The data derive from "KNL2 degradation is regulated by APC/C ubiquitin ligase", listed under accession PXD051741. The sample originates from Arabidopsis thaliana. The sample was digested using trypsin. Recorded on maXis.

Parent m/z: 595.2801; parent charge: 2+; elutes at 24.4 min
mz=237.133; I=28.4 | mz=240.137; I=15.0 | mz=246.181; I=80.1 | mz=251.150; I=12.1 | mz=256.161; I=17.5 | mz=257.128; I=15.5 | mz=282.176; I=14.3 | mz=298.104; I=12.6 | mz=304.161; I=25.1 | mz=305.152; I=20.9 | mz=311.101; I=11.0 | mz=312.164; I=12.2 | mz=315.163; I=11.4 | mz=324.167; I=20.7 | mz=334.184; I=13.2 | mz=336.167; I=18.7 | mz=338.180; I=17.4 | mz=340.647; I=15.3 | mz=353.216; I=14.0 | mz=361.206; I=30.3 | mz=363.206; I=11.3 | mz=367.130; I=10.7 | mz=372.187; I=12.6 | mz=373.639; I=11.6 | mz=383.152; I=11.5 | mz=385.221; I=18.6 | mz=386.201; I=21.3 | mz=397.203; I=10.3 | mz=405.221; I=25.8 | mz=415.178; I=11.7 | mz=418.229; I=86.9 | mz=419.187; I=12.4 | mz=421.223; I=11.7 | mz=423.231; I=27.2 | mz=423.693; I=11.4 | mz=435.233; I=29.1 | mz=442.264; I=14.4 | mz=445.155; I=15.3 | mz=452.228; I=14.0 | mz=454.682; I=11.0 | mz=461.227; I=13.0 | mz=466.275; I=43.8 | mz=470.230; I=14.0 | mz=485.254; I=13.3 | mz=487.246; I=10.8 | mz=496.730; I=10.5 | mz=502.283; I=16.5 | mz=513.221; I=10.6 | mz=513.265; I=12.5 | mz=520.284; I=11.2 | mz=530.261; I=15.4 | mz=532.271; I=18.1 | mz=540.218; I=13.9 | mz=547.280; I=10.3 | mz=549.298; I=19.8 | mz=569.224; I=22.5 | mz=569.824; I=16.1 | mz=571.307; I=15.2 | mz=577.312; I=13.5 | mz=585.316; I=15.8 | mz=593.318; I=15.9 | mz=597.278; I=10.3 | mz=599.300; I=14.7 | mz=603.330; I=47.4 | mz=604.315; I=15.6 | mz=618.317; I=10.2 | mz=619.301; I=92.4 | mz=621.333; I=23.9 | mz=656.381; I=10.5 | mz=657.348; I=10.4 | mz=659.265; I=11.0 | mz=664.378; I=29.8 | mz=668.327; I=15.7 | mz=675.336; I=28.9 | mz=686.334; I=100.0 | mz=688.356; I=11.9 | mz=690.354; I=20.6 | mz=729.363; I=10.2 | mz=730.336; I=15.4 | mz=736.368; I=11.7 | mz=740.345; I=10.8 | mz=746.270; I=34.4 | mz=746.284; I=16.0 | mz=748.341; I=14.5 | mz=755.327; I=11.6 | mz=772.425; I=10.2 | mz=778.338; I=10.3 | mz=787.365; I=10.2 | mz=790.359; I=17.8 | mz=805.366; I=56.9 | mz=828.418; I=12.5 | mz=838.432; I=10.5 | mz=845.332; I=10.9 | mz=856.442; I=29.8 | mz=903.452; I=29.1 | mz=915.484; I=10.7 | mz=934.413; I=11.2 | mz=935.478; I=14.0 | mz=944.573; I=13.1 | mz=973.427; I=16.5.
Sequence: TPHVSVC[Trioxidation]GDVK (strong)
Chemical formula: C48H80N14O19S
Calculated monoisotopic mass: 1188.5445 Da
Precursor mass error: +1.0 ppm
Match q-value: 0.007
Observed mass: 1188.546 Da
Order not fixed by the main ion series: T1-H3, S5-V6, V10-K11
Peaks accounted for: 246.18: y2, 361.21: y3, 418.23: y4, 569.22: y5, 755.33: y7, 336.17: b3, 435.23: b4, 621.33: b6, 415.18: b8 2+, 419.19: y8-NH3 2+, 973.43: y9-H2O, 603.33: b6-H2O, 513.22: b10-H2O 2+, 324.17: int(HVS), 423.23: int(HVSV), 520.28: int(PHVSV)